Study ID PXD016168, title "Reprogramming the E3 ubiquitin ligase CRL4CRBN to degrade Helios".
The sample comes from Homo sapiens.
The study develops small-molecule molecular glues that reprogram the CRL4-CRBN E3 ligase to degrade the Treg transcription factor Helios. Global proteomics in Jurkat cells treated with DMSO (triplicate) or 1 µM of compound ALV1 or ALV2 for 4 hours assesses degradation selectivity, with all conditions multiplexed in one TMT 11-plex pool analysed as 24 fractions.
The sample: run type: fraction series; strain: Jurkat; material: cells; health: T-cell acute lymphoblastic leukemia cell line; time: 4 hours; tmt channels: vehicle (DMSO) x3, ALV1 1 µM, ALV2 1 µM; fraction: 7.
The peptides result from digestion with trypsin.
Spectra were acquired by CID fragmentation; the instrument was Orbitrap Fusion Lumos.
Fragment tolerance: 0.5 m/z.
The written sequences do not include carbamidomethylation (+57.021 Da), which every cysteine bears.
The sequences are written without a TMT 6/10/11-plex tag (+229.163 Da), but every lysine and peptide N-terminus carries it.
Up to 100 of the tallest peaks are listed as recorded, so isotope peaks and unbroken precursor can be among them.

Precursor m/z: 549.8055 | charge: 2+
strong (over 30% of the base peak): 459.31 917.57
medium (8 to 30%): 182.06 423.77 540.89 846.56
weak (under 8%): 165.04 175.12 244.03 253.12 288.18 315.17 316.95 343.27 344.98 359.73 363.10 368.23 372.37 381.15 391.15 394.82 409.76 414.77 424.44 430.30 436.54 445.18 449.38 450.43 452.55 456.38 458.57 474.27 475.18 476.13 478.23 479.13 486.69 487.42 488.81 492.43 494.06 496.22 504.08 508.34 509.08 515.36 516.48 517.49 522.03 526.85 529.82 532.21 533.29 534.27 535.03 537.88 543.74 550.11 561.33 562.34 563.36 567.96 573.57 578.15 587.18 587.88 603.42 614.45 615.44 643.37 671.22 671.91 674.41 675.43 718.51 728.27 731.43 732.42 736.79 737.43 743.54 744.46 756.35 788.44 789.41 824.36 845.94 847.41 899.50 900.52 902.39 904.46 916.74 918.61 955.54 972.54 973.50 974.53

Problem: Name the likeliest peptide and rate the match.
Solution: LLFDQAY (confident)

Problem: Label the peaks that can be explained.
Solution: [(917.57, "b6"), (846.56, "b5"), (182.06, "y1"), (540.89, "prec-H2O(2+)"), (603.42, "b3"), (253.12, "y2"), (456.38, "b2"), (718.51, "b4"), (496.22, "y4"), (900.52, "b6-NH3"), (918.61, "b6+i"), (847.41, "b5+i")]